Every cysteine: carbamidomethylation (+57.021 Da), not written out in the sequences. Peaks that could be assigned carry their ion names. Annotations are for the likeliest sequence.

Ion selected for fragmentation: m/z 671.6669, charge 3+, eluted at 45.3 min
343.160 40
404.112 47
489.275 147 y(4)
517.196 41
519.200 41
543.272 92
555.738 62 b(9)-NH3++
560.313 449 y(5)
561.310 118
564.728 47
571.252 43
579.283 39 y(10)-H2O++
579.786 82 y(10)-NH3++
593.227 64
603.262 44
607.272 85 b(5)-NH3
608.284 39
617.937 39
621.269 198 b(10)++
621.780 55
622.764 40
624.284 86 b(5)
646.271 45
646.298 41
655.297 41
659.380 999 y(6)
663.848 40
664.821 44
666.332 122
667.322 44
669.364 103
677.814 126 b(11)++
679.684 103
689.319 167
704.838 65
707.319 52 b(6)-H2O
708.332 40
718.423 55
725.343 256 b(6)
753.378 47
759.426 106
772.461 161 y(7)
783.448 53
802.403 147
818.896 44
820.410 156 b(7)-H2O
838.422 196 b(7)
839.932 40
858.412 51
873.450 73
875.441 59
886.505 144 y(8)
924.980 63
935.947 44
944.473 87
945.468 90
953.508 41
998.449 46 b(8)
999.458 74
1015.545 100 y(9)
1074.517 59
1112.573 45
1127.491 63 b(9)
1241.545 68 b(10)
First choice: VNHCLTICENIVAQSVR (confidence 99%)
Mods: only the fixed ones
Monoisotopic mass: 2011.9932 Da
Precursor mass error: -7.1 ppm
Intensity explained: 56%
Backbone bonds with an ion: 9 of 16
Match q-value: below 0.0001
Protein match: Huntingtin (HTT, P42858)
Species: Homo sapiens

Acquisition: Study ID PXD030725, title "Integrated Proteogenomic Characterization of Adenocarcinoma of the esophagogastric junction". Sample: Homo sapiens. Sample conditions: material: esophagogastric junction tissue. The peptides come from proteins digested with trypsin. Which instrument? autoflex.